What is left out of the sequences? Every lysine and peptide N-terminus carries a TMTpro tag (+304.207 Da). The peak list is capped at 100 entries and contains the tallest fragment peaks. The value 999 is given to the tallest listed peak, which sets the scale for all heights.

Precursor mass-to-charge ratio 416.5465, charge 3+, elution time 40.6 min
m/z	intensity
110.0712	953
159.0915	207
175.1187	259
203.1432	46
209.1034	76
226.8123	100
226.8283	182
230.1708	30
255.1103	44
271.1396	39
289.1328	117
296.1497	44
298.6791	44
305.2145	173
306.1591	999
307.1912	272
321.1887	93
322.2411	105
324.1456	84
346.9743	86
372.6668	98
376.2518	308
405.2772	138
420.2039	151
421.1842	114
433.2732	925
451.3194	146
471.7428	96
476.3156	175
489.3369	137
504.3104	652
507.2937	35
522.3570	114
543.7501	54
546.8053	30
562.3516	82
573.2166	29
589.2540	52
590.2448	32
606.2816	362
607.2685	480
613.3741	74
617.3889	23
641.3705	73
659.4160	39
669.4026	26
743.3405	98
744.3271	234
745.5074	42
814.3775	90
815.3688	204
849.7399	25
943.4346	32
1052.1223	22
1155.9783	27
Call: QAHWN(+0.98)MR, 0.98
Molecular formula: C48[13C]7H83N15[15N]2O14S
Error: -2.0 ppm
Share of listed intensity explained: 69%
Peak annotations: 175.1187 -> y1 | 306.1591 -> y2 | 421.1842 -> y3 | 607.2685 -> y4 | 744.3271 -> y5 | 372.6668 -> y5++ | 815.3688 -> y6 | 433.2732 -> b1 | 504.3104 -> b2 | 641.3705 -> b3 | 321.1887 -> b3++ | 471.7428 -> b5++ | 289.1328 -> y2-NH3 | 589.2540 -> y4-H2O | 590.2448 -> y4-NH3 | 405.2772 -> a1 | 476.3156 -> a2 | 613.3741 -> a3 | 209.1034 -> internal AH | 296.1497 -> internal HW-CO | 324.1456 -> internal HW | 110.0712 -> immonium H | 159.0915 -> immonium W | 305.2145 -> cleaved tag

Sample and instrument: Digestion was done with trypsin. Recorded on Orbitrap Fusion Lumos.